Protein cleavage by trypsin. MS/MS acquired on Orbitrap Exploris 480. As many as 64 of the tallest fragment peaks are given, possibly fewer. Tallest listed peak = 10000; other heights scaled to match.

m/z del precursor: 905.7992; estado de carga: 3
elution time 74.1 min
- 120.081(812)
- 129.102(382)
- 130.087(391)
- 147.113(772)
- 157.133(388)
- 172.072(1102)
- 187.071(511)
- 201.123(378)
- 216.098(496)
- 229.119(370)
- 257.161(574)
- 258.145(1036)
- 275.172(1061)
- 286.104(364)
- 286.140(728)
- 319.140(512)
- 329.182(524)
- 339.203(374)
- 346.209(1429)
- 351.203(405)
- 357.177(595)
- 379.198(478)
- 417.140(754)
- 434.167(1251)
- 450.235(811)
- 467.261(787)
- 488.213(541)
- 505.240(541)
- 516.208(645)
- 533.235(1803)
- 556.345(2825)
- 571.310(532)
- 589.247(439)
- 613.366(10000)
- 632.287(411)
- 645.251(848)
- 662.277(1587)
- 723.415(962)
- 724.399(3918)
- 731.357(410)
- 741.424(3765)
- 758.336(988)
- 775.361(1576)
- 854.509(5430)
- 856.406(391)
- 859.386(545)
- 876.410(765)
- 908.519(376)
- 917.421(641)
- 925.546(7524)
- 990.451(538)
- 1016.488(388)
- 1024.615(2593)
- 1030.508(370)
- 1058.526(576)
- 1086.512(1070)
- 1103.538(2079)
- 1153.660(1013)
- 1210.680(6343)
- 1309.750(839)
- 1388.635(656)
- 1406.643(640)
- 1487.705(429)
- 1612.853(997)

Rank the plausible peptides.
{"GNFDVEITNISDTVGEVAIQGPLAQK": "almost certain"}

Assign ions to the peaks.
y1 at 147.113 | y2 at 275.172 | y3 at 346.209 | y5 at 556.345 | y6 at 613.366 | y7 at 741.424 | y8 at 854.509 | y9 at 925.546 | y10 at 1024.615 | y11 at 1153.660 | y12 at 1210.680 | y13 at 1309.750 | y16 at 1612.853 | b2 at 172.072 | b3 at 319.140 | b4 at 434.167 | b5 at 533.235 | b6 at 662.277 | b7 at 775.361 | b8 at 876.410 | b9 at 990.451 | b10 at 1103.538 | b13 at 1406.643 | y1-H2O at 129.102 | y1-NH3 at 130.087 | y2-H2O at 257.161 | y2-NH3 at 258.145 | y3-NH3 at 329.182 | y7-NH3 at 724.399 | y9-NH3 at 908.519 | b4-NH3 at 417.140 | b5-NH3 at 516.208 | b6-NH3 at 645.251 | b7-NH3 at 758.336 | b8-NH3 at 859.386 | b10-NH3 at 1086.512 | b13-H2O at 1388.635 | b14-H2O at 1487.705 | a5 at 505.240 | internal GE at 187.071 | internal IS at 201.123 | internal TN at 216.098 | internal VE at 229.119 | internal VGE at 286.140 | internal GPLA at 339.203 | internal GEVA at 357.177 | immonium F at 120.081